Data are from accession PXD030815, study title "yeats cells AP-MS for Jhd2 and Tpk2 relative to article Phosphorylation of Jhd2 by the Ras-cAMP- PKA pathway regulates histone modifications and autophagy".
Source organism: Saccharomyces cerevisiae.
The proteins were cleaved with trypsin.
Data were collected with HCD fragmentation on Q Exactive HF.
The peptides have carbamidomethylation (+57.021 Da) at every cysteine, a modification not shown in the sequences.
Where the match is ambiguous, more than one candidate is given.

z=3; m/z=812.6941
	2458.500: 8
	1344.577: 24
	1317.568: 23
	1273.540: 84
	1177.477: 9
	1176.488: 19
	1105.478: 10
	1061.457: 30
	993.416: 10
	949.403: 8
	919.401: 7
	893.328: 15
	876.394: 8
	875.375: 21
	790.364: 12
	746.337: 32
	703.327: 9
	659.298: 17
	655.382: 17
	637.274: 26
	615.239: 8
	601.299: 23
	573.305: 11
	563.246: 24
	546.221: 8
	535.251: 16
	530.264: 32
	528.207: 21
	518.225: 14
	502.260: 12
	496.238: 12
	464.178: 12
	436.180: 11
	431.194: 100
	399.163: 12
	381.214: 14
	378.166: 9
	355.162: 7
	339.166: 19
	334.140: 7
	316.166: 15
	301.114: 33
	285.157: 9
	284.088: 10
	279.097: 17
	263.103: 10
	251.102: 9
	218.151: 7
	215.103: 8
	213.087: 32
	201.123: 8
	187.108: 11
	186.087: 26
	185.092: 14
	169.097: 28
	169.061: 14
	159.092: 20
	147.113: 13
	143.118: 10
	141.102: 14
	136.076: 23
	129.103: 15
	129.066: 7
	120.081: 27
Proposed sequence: GQDYVPAFDVAPDWESYDYAK
ID confidence: high
Modifications: none; Chemical formula: C113H150N24O37; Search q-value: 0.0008; Taxon: Saccharomyces cerevisiae
Peak labels:
120.081 immonium F
129.103 y1-H2O
136.076 immonium Y
141.102 internal PA-CO
147.113 y1
159.092 immonium W
169.061 b2-NH3
169.097 internal PA
185.092 internal PD-CO
186.087 b2
187.108 internal DV-CO
201.123 y2-NH3
213.087 internal PD
215.103 internal DV
218.151 y2
251.102 internal SY
263.103 internal FD
279.097 internal DY
284.088 b3-NH3
301.114 b3
316.166 internal PAF
334.140 internal AFD
378.166 internal DYV
381.214 y3
431.194 internal PAFD
436.180 a4
464.178 b4
496.238 y4
528.207 internal PDWE
530.264 internal PAFDV
535.251 a5
546.221 b5-NH3
563.246 b5
601.299 internal PAFDVA
615.239 internal PDWES
637.274 y10^2
659.298 y5
746.337 y6
875.375 y7
1061.457 y8
1176.488 y9
1273.540 y10
1344.577 y11